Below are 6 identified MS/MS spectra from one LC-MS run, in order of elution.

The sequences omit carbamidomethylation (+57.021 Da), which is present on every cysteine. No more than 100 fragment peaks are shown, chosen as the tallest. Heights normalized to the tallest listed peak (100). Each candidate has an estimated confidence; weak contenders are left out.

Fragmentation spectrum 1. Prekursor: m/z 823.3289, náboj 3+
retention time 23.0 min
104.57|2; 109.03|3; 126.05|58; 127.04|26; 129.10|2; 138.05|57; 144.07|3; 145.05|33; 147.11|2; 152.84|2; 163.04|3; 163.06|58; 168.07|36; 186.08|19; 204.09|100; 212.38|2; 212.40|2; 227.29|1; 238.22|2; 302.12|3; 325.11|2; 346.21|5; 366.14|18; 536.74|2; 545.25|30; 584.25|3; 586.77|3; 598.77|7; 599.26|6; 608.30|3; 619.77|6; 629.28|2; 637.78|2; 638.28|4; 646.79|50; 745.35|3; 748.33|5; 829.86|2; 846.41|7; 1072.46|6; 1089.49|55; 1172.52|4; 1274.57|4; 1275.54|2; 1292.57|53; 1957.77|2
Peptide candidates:
#1 N(HexNAc2Hex6)ETHFDAGAK (high, 90%)
PTMs: an N-glycan of composition HexNAc2Hex6 on N1
Molecular formula: C98H154N16O57
Precursor error: +0.2 ppm
Cleavages seen: 6 of 9
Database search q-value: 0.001
Taxon: Mus musculus
Interpreted peaks: 204.09 (oxonium HexNAc), 138.05 (oxonium HexNAc fragment), 1089.49 (Y0), 1292.57 (Y1), 646.79 (Y1²⁺), 168.07 (oxonium HexNAc-2H2O), 545.25 (Y0²⁺), 186.08 (oxonium HexNAc-H2O), 366.14 (oxonium HexHexNAc), 846.41 (y8), 346.21 (y4), 748.33 (Y2²⁺), 144.07 (oxonium HexNAc fragment), 745.35 (y7), 608.30 (y6), 147.11 (y1), 629.28 (b5), 129.10 (y1-H2O)

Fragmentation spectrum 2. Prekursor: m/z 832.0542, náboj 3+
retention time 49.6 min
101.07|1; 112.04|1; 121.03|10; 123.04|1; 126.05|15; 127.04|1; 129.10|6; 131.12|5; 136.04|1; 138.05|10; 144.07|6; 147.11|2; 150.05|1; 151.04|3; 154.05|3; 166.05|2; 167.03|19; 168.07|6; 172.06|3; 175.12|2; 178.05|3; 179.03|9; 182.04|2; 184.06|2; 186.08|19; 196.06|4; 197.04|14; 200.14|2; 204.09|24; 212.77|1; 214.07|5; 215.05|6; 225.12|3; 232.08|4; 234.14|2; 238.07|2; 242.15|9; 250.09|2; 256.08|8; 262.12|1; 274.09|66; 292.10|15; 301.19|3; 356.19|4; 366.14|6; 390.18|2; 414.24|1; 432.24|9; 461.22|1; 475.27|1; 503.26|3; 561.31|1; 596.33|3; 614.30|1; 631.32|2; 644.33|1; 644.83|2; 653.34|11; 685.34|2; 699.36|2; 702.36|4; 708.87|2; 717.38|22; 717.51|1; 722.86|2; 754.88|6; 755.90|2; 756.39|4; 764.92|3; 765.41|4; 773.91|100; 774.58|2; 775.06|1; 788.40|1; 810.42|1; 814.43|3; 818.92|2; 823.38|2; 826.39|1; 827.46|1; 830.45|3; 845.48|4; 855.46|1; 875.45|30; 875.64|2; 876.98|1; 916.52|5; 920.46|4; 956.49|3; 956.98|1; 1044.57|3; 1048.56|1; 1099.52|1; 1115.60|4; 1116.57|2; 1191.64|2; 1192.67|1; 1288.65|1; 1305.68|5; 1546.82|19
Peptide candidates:
#1 LQNFQAKPSTPTSK and O-linked sugar of composition HexNAc1Hex1NeuAc2 (+947.323 Da), position not fixed by the fragments (high, 90%)
Interpreted peaks: 773.91 (Y0²⁺), 274.09 (oxonium NeuAc-H2O), 875.45 (Y1²⁺), 204.09 (oxonium HexNAc), 717.38 (y7), 186.08 (oxonium HexNAc-H2O), 1546.82 (Y0), 292.10 (oxonium NeuAc), 653.34 (y12²⁺), 138.05 (oxonium HexNAc fragment), 242.15 (b2), 432.24 (y4), 168.07 (oxonium HexNAc-2H2O), 366.14 (oxonium HexHexNAc), 144.07 (oxonium HexNAc fragment), 129.10 (y1-H2O), 1305.68 (y12), 916.52 (y9), 356.19 (b3), 845.48 (y8), 702.36 (b6), 1115.60 (b10), 225.12 (b2-NH3), 1044.57 (y10), 503.26 (b4), 596.33 (y11²⁺), 830.45 (b7), 685.34 (b6-NH3), 147.11 (y1), 1191.64 (y11), 234.14 (y2), 390.18 (internal-QNF), 708.87 (y13-NH3²⁺), 631.32 (b5), 644.83 (y12-NH3²⁺), 200.14 (internal-AK), 699.36 (y7-H2O), 475.27 (a4), 101.07 (immonium Q), 461.22 (internal-NFQA), 262.12 (internal-NF), 614.30 (b5-NH3), 414.24 (y4-H2O), 1288.65 (y12-NH3), 644.33 (y12-H2O²⁺), 827.46 (y8-H2O)

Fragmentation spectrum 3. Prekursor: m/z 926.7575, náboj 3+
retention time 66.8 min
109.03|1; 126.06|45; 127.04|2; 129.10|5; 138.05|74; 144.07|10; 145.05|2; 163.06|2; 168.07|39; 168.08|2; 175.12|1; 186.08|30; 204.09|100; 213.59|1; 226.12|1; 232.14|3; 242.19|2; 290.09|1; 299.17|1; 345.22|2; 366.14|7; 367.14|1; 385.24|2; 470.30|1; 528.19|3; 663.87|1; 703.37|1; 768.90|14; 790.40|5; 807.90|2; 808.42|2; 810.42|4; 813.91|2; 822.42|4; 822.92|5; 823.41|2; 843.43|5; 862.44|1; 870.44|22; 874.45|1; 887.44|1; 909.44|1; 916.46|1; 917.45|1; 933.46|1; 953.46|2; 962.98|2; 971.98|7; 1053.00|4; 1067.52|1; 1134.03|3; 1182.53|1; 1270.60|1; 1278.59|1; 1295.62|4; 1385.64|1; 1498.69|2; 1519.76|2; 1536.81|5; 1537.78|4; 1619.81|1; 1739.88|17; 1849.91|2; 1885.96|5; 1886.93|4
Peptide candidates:
#1 IKLDN(HexNAc3Hex3Fuc1)YSTQELGR (high, 90%)
PTMs: an N-glycan of composition HexNAc3Hex3Fuc1 on N5
Molecular formula: C114H188N22O57
Precursor error: +0.6 ppm
Cleavages seen: 9 of 12
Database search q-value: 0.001
Interpreted peaks: 204.09 (oxonium HexNAc), 138.05 (oxonium HexNAc fragment), 168.07 (oxonium HexNAc-2H2O), 186.08 (oxonium HexNAc-H2O), 870.44 (Y1²⁺), 1739.88 (Y1), 768.90 (Y0²⁺), 144.07 (oxonium HexNAc fragment), 366.14 (oxonium HexHexNAc), 971.98 (Y2²⁺), 1536.81 (Y0), 790.40 (y7), 1053.00 (Y3²⁺), 1295.62 (y11), 528.19 (oxonium Hex2HexNAc), 1134.03 (Y4²⁺), 232.14 (y2), 242.19 (b2), 953.46 (y8), 345.22 (y3), 470.30 (b4), 175.12 (y1), 703.37 (y6), 1278.59 (y11-NH3), 1182.53 (y10)

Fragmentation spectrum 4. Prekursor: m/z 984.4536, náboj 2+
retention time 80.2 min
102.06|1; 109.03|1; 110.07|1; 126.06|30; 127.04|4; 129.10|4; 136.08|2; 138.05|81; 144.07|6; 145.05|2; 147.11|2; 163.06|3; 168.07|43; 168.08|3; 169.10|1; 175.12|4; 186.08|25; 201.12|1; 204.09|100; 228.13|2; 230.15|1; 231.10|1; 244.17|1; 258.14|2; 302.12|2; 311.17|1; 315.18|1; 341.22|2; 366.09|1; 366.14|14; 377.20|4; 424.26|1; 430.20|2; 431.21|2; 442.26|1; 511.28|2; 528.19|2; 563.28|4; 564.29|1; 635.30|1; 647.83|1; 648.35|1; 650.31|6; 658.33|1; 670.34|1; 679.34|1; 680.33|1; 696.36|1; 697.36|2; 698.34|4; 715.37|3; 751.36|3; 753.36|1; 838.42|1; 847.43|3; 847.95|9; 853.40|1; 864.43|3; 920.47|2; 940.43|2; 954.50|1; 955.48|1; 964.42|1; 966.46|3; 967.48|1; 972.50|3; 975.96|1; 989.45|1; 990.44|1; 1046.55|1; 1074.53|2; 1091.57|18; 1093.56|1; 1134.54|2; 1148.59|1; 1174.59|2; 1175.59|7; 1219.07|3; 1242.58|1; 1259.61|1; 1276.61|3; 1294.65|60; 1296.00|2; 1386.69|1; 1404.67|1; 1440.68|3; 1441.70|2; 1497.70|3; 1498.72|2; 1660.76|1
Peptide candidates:
#1 LNLTSWKET, glycosylated (about 876 Da of glycan, composition uncertain) (high, 90%)
Interpreted peaks: 204.09 (oxonium HexNAc), 138.05 (oxonium HexNAc fragment), 1294.65 (Y1), 168.07 (oxonium HexNAc-2H2O), 186.08 (oxonium HexNAc-H2O), 1091.57 (Y0), 366.14 (oxonium HexHexNAc), 144.07 (oxonium HexNAc fragment), 650.31 (y5), 698.34 (b6-NH3), 563.28 (y4), 377.20 (y3), 715.37 (b6), 864.43 (y7), 751.36 (y6), 972.50 (b8), 228.13 (b2), 697.36 (b6-H2O), 258.14 (internal-KE), 341.22 (b3), 511.28 (b5-H2O), 528.19 (oxonium Hex2HexNAc), 442.26 (b4), 315.18 (internal-WK), 424.26 (b4-H2O), 954.50 (b8-H2O), 647.83 (Y1²⁺), 231.10 (y2-H2O), 230.15 (internal-KE-CO), 102.06 (y1-H2O), 955.48 (b8-NH3)

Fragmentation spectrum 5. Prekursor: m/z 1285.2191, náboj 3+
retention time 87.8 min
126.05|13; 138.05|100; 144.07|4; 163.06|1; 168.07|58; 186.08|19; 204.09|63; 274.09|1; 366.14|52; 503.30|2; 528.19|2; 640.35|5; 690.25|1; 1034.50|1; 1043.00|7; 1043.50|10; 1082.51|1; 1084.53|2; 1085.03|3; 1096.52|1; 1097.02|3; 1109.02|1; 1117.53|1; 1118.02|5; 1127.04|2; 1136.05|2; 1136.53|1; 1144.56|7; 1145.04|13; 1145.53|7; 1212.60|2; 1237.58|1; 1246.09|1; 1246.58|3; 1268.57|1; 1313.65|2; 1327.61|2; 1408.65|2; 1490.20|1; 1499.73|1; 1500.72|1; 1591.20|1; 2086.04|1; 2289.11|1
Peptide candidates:
#1 NATEGLWTGTGLEDHGLASR plus an N-glycan near 1769 Da; its composition is open (high, 90%)
Interpreted peaks: 138.05 (oxonium HexNAc fragment), 204.09 (oxonium HexNAc), 168.07 (oxonium HexNAc-2H2O), 366.14 (oxonium HexHexNAc), 186.08 (oxonium HexNAc-H2O), 1043.50 (Y0²⁺ iso1), 1144.56 (Y1²⁺), 1043.00 (Y0²⁺), 640.35 (y6), 144.07 (oxonium HexNAc fragment), 1246.58 (Y2²⁺ iso1), 528.19 (oxonium Hex2HexNAc), 1313.65 (y13), 503.30 (y5), 1212.60 (y12), 1500.72 (y14 iso1), 1246.09 (Y2²⁺), 1499.73 (y14)

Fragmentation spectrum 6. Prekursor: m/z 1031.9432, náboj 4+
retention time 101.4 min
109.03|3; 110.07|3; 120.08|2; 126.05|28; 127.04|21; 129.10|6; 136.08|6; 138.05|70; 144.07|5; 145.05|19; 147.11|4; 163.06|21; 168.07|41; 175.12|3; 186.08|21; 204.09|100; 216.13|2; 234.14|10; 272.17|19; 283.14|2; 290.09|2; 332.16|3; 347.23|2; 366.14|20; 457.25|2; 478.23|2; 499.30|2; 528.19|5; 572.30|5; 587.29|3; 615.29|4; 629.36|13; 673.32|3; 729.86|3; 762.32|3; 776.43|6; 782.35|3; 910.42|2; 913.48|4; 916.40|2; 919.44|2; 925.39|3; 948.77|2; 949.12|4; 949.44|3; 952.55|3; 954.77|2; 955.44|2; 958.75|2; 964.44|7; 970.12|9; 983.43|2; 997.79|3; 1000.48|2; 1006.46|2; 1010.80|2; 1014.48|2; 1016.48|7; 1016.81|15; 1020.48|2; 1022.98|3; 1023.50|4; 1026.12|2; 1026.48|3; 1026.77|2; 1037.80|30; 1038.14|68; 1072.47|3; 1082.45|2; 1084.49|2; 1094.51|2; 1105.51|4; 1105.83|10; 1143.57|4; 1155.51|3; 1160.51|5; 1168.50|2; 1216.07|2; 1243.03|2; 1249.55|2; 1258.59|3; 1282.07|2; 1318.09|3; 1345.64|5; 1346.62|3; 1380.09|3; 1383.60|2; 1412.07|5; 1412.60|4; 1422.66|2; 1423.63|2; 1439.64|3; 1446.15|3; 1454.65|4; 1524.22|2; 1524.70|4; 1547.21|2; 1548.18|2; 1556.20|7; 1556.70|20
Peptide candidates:
#1 YSVQHM(ox)YFTYN(HexNAc2Hex5)LSDTEHFPNAISK (high, 90%)
PTMs: oxidation on M6 and an N-glycan of composition HexNAc2Hex5 on N11
Molecular formula: C178H262N34O76S
Precursor error: +0.8 ppm
Cleavages seen: 15 of 23
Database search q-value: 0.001
Taxon: Mus musculus
Interpreted peaks: 204.09 (oxonium HexNAc), 138.05 (oxonium HexNAc fragment), 1038.14 (Y1³⁺ iso1), 168.07 (oxonium HexNAc-2H2O), 1037.80 (Y1³⁺), 186.08 (oxonium HexNAc-H2O), 366.14 (oxonium HexHexNAc), 1556.70 (Y1²⁺ iso1), 629.36 (y6), 234.14 (y2), 970.12 (Y0³⁺), 1556.20 (Y1²⁺), 136.08 (immonium Y), 129.10 (y1-H2O), 776.43 (y7), 572.30 (y10²⁺), 528.19 (oxonium Hex2HexNAc), 144.07 (oxonium HexNAc fragment), 1345.64 (y12), 1454.65 (Y0²⁺), 1105.51 (Y2³⁺), 147.11 (y1), 1143.57 (y10), 913.48 (y8), 615.29 (b5), 762.32 (b6), 110.07 (immonium H), 925.39 (b7), 729.86 (y13²⁺), 782.35 (b12²⁺), 1155.51 (b9-H2O), 1072.47 (b8), 1258.59 (y11), 673.32 (y12²⁺), 332.16 (b3-H2O), 457.25 (y8²⁺), 478.23 (b4), 910.42 (y16-NH3²⁺), 283.14 (internal-PNA), 216.13 (y2-H2O), 347.23 (y3), 120.08 (immonium F), 1216.07 (y20²⁺)

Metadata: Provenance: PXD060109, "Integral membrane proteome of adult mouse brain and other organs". The analysed material came from Mus musculus. Sample details: genotype: wild type; material: lung; extract: integral membrane fraction (carbonate-extracted); time: adult. Digestion: trypsin.